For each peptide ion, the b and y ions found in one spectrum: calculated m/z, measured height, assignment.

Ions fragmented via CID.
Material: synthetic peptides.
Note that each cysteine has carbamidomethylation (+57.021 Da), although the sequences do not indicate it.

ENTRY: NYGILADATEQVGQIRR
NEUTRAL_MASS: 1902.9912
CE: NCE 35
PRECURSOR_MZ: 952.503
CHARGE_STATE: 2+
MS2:
278.114 / 1 "b2"
335.135 / 10 "b3"
448.219 / 3 "b4"
543.804 / 4 "y9(2+)"
561.303 / 1 "b5"
572.363 / 1 "y4"
579.323 / 100 "y10(2+)"
629.384 / 2 "y5"
636.836 / 5 "y11(2+)"
672.355 / 3 "y12(2+)"
728.453 / 4 "y6"
747.367 / 6 "b7"
785.439 / 2 "y14(2+)"
813.950 / 11 "y15(2+)"
818.404 / 2 "b8"
856.511 / 19 "y7"
895.481 / 8 "y16(2+)"
919.452 / 4 "b9"
985.554 / 2 "y8"
1048.495 / 2 "b10"
1086.601 / 3 "y9"
1157.639 / 28 "y10"
1272.666 / 2 "y11"
1456.787 / 1 "y13"
1729.887 / 7 "b16"

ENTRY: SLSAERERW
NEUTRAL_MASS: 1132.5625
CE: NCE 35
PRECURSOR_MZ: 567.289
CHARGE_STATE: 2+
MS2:
201.123 / 12 "b2"
205.097 / 6 "y1"
288.155 / 6 "b3"
323.675 / 35 "y4(2+)"
361.198 / 41 "y2"
423.714 / 6 "y6(2+)"
465.244 / 100 "b8(2+)"
467.230 / 18 "y7(2+)"
490.241 / 12 "y3"
644.336 / 12 "b6"
646.342 / 6 "y4"
773.379 / 47 "b7"
929.480 / 12 "b8"

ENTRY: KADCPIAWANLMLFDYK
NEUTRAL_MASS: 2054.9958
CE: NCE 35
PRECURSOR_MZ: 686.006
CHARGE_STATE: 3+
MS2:
310.176 / 21 "y2"
343.181 / 2 "y5(2+)"
378.689 / 4 "b7(2+)"
408.702 / 2 "y6(2+)"
425.203 / 26 "y3"
465.244 / 4 "y7(2+)"
471.729 / 17 "b8(2+)"
475.197 / 12 "b4"
507.247 / 32 "b9(2+)"
522.265 / 8 "y8(2+)"
557.784 / 9 "y9(2+)"
564.269 / 15 "b10(2+)"
572.250 / 56 "b5"
620.811 / 50 "b11(2+)"
650.823 / 10 "y10(2+)"
742.873 / 39 "b13(2+)"
756.371 / 19 "b7"
791.410 / 2 "y13(2+)"
816.396 / 100 "y6"
873.921 / 18 "b15(2+)"
928.939 / 2 "y15(2+)"
929.480 / 12 "y7"
942.450 / 10 "b8"
955.452 / 12 "b16(2+)"
1013.487 / 9 "b9"
1043.523 / 26 "y8"
1114.560 / 7 "y9"
1127.530 / 4 "b10"
1240.614 / 2 "b11"
1300.639 / 2 "y10"
1371.655 / 1 "b12"

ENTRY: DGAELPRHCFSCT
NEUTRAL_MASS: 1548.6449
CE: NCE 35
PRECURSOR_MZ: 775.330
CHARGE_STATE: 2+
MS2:
244.093 / 3 "b3"
280.096 / 4 "y2"
367.128 / 3 "y3"
373.135 / 10 "b4"
486.219 / 6 "b5"
514.197 / 3 "y4"
518.735 / 6 "b9(2+)"
532.724 / 9 "y8(2+)"
583.272 / 2 "b6"
589.266 / 26 "y9(2+)"
592.269 / 12 "b10(2+)"
635.785 / 16 "b11(2+)"
653.787 / 8 "y10(2+)"
674.227 / 6 "y5"
689.306 / 7 "y11(2+)"
715.801 / 25 "b12(2+)"
717.816 / 91 "y12(2+)"
739.373 / 11 "b7"
811.286 / 10 "y6"
876.432 / 19 "b8"
967.387 / 6 "y7"
1036.463 / 13 "b9"
1064.440 / 100 "y8"
1177.524 / 12 "y9"
1183.531 / 14 "b10"
1270.563 / 7 "b11"
1306.567 / 3 "y10"

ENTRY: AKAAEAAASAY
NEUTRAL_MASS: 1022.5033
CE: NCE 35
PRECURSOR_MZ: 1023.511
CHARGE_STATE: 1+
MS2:
471.256 / 3 "b5"
542.293 / 7 "b6"
553.262 / 1 "y6"
613.330 / 13 "b7"
682.304 / 3 "y7"
684.367 / 36 "b8"
753.341 / 10 "y8"
771.400 / 37 "b9"
824.378 / 31 "y9"
842.437 / 100 "b10"
952.473 / 1 "y10"

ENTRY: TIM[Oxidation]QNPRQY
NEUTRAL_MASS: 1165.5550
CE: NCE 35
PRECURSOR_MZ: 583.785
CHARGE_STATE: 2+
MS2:
215.139 / 5 "b2"
310.140 / 4 "y2"
362.174 / 7 "b3"
429.219 / 1 "b7(2+)"
466.241 / 5 "y3"
476.719 / 100 "y7(2+)"
490.233 / 4 "b4"
493.248 / 23 "b8(2+)"
533.261 / 3 "y8(2+)"
563.294 / 46 "y4"
604.276 / 14 "b5"
677.337 / 19 "y5"
701.329 / 1 "b6"
805.395 / 20 "y6"
857.430 / 10 "b7"
952.431 / 23 "y7"

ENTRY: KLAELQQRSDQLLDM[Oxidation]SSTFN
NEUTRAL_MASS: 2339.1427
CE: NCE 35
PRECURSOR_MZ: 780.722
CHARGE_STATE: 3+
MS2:
280.129 / 6 "y2"
381.177 / 3 "y3"
468.209 / 2 "y4"
484.288 / 2 "b8(2+)"
527.804 / 2 "b9(2+)"
555.350 / 3 "b5"
585.317 / 6 "b10(2+)"
649.347 / 11 "b11(2+)"
683.409 / 5 "b6"
702.276 / 7 "y6"
705.889 / 26 "b12(2+)"
762.431 / 92 "b13(2+)"
765.349 / 11 "y13(2+)"
811.467 / 2 "b7"
817.303 / 14 "y7"
819.944 / 14 "b14(2+)"
829.378 / 2 "y14(2+)"
893.407 / 17 "y15(2+)"
930.387 / 8 "y8"
936.978 / 26 "b16(2+)"
949.949 / 3 "y16(2+)"
967.568 / 2 "b8"
980.494 / 38 "b17(2+)"
1014.471 / 4 "y17(2+)"
1031.018 / 83 "b18(2+)"
1043.471 / 3 "y9"
1049.989 / 4 "y18(2+)"
1054.600 / 3 "b9"
1104.552 / 100 "b19(2+)"
1106.531 / 8 "y19(2+)"
1169.627 / 2 "b10"
1171.530 / 1 "y10"

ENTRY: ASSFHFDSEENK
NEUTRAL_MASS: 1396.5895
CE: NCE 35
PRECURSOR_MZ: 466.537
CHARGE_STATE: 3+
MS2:
159.076 / 6 "b2"
261.156 / 2 "y2"
390.198 / 1 "y3"
434.688 / 2 "y7(2+)"
503.217 / 3 "y8(2+)"
576.751 / 7 "y9(2+)"
606.273 / 3 "y5"
620.267 / 100 "y10(2+)"
626.249 / 1 "b11(2+)"
663.784 / 24 "y11(2+)"
721.300 / 1 "y6"